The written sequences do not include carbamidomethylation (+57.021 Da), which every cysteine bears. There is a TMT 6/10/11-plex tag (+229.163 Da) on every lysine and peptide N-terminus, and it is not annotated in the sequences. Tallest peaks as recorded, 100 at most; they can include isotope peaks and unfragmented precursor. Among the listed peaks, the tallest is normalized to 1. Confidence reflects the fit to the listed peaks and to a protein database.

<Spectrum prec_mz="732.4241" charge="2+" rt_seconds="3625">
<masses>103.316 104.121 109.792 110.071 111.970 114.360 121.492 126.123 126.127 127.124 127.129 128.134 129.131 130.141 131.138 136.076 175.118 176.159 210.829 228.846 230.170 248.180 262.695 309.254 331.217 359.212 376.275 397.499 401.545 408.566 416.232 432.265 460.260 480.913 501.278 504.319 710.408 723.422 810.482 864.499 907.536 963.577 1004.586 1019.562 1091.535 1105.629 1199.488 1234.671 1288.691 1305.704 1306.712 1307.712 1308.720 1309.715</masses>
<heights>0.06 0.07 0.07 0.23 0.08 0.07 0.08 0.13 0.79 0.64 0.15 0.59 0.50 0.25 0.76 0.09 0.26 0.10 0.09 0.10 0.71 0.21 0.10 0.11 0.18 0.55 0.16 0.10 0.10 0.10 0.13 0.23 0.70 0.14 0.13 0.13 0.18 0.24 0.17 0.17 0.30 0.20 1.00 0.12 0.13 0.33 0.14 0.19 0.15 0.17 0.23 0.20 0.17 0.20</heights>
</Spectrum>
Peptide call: ETPPPLVPSAAR
Confidence: almost certain, 99%
Runners-up: none found
PTMs: only the fixed ones
Share of listed intensity explained: 69%
Backbone bonds with an ion: 7 of 11
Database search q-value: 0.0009
Organism: Felis catus
Ions assigned: 175.118: y1+, 501.278: y5+, 810.482: y8+, 907.536: y9+, 1004.586: y10+, 1105.629: y11+, 359.212: b1+, 460.260: b2+, 864.499: b6+, 963.577: b7+, 331.217: a1+, 432.265: a2+, 723.422: precursor-H2O++, 504.319: PPPLV internal, 230.170: whole tag, 126.123: reporter, 126.127: reporter, 127.124: reporter, 127.129: reporter, 128.134: reporter, 129.131: reporter, 130.141: reporter, 131.138: reporter

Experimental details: organism=Felis catus. The sample: material: kidney cortex. Digestion: trypsin. Analysis was carried out on Orbitrap Fusion Lumos.